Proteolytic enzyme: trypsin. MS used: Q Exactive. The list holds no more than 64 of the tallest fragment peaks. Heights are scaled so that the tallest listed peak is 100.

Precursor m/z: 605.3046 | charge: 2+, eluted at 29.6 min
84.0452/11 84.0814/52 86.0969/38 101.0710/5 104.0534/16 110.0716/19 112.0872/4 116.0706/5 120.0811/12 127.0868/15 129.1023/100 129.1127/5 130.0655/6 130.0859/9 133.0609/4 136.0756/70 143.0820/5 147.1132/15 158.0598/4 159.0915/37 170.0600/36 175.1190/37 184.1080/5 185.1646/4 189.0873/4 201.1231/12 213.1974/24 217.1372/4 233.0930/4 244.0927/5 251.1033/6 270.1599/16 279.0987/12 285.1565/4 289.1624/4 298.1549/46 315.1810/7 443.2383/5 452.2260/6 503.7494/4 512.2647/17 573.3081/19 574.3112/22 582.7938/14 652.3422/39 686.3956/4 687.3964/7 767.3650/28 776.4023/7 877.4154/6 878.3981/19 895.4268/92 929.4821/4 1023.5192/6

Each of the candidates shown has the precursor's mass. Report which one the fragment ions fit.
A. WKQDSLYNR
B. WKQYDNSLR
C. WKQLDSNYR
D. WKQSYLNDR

A
Matched b and y ions per candidate: 10 for A, 7 for B, 8 for C and 7 for D.

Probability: 0.99
Fragment ions:
ion	m/z
immonium Q-NH3	84.0452
immonium K-NH3	84.0814
immonium L/I	86.0969
immonium Q	101.0710
immonium R-NH3	112.0872
immonium R	129.1127
immonium Y	136.0756
immonium W	159.0915
y1	175.1190
int. SL	201.1231
int. QD	244.0927
y2	289.1624
b2-NH3	298.1549
b2	315.1810
b3	443.2383
y3	452.2260
y8-NH3 2+	503.7494
y8 2+	512.2647
y5	652.3422
y6	767.3650
y7-H2O	877.4154
y7-NH3	878.3981
y7	895.4268
y8	1023.5192